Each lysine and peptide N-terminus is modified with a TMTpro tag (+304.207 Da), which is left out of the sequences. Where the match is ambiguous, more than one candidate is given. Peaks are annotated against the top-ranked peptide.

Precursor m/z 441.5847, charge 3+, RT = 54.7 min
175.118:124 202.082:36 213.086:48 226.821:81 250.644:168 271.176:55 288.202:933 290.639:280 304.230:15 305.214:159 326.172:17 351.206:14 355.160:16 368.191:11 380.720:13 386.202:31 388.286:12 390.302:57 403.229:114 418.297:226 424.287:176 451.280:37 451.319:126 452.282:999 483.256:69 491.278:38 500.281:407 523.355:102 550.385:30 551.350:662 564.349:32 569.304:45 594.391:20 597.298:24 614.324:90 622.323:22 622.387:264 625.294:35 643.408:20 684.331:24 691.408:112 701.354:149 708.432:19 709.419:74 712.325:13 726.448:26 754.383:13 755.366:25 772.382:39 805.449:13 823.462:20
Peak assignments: 175.118 (y1), 202.082 (internal-SN), 213.086 (internal-PD), 250.644 (y4²⁺), 271.176 (y2-NH3), 288.202 (y2), 305.214 (intact tag), 326.172 (internal-PDI), 386.202 (y3-NH3), 403.229 (y3), 424.287 (a1), 452.282 (b1), 483.256 (y4-NH3), 500.281 (y4), 523.355 (a2), 551.350 (b2), 594.391 (a3), 597.298 (y5-NH3), 614.324 (y5), 622.387 (b3), 684.331 (y6-NH3), 691.408 (b4-H2O), 701.354 (y6), 709.419 (b4), 754.383 (y7-H2O), 755.366 (y7-NH3), 805.449 (b5-H2O), 823.462 (b5)
Proposed sequence: FVASNPDIR
Confidence: 0.99
Competing matches: none close
Molecular formula: C53[13C]7H96N14[15N]2O17
Calculated mass: 1321.7315 Da
Precursor error: +0.6 ppm
Share of listed intensity explained: 80%
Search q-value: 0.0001
Measured neutral mass: 1321.732 Da

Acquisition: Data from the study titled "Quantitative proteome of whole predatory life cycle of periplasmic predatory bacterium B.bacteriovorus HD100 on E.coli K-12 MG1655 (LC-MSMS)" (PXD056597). The sample material stems from Bdellovibrio bacteriovorus HD100. Sample details: strain: HD100 and K-12 MG1655; material: cell pellet; genotype: wild type; medium: Ca/HEPES buffer. Proteins were subjected to digestion with trypsin. MS/MS acquired on Orbitrap Fusion Lumos.